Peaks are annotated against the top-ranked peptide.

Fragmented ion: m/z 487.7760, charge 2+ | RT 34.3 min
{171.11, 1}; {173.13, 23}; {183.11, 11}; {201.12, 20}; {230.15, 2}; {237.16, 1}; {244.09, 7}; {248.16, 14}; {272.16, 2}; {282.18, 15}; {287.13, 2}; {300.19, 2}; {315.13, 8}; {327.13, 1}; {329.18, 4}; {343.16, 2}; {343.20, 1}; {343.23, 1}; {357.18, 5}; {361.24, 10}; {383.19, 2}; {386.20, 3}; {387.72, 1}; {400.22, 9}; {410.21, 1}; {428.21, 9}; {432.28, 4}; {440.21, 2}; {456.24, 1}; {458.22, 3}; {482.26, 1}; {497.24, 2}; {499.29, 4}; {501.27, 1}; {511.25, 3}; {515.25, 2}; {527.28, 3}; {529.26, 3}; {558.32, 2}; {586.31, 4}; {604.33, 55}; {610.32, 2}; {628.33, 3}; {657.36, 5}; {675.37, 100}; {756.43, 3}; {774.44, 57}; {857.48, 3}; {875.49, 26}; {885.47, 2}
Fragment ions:
ion	m/z
y2	248.16
y3	361.24
y4	432.28
y6	604.33
y7	675.37
y8	774.44
y8^2	387.72
y9	875.49
b2	201.12
b3	300.19
y2-H2O	230.15
y3-H2O	343.23
y6-H2O	586.31
y7-H2O	657.36
y7-H2O^2	329.18
y8-H2O	756.43
y9-H2O	857.48
b2-H2O	183.11
b3-H2O	282.18
a2	173.13
int(AN(+0.98)G)	244.09
int(TVA)	272.16
int(AN(+0.98)GA)	315.13
int(VAN(+0.98)G)	343.16
int(GAIT)	343.20
int(N(+0.98)GAI)	357.18
Peptide: VTVAN(+0.98)GAITK
How sure: 0.98
Modified residues: deamidation on N5 | Calculated mass: 973.5444 Da | Precursor error: -7.1 ppm | Intensity explained: 85% | Protein: Phage particle protein (gp47, A9J7E3) | Measured neutral mass: 973.537 Da

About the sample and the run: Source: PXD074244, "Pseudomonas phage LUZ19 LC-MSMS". Sample origin: Pseudomonas phage LUZ19. The digesting enzyme was trypsin. Source instrument: impact II.